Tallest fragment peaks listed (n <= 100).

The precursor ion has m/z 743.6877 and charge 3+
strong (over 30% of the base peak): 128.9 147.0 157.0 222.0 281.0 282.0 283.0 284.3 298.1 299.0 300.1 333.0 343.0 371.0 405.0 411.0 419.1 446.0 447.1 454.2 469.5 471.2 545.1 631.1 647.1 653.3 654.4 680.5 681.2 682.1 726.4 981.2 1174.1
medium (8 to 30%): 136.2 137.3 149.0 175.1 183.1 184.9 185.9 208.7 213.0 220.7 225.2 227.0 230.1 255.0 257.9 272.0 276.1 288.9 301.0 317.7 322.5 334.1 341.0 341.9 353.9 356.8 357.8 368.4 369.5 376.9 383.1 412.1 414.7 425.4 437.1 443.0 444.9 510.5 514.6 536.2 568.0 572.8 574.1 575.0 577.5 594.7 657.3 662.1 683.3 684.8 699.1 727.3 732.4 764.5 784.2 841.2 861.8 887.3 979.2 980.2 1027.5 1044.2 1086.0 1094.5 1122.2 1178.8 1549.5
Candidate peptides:
* GRQEPIPSDAAQEM(+15.99)QELGEK, 99%
Molecular formula: C91H149N27O36S
Mass error: +1.5 ppm
From protein: FYVE and coiled-coil domain-containing protein 1 (FYCO1, Q9BQS8)
Observed mass: 2228.041 Da
Peaks accounted for: {"b6": 681.2, "y3": 333.0, "b4": 471.2, "y13^2+": 726.4, "y1": 147.0, "y1-H2O": 128.9, "y4": 446.0, "y2": 276.1, "y8": 979.2, "b6^2+": 341.0, "y5": 575.0, "b5": 568.0}

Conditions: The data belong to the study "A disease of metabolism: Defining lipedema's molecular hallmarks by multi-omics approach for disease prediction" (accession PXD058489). organism=Homo sapiens. The sample: run type: fraction series; material: subcutaneous adipose tissue; fraction: gel slice 1. Proteins were subjected to digestion with trypsin. Instrument of acquisition: Orbitrap Fusion Lumos. The fragment scans are low resolution (about ±0.5 m/z).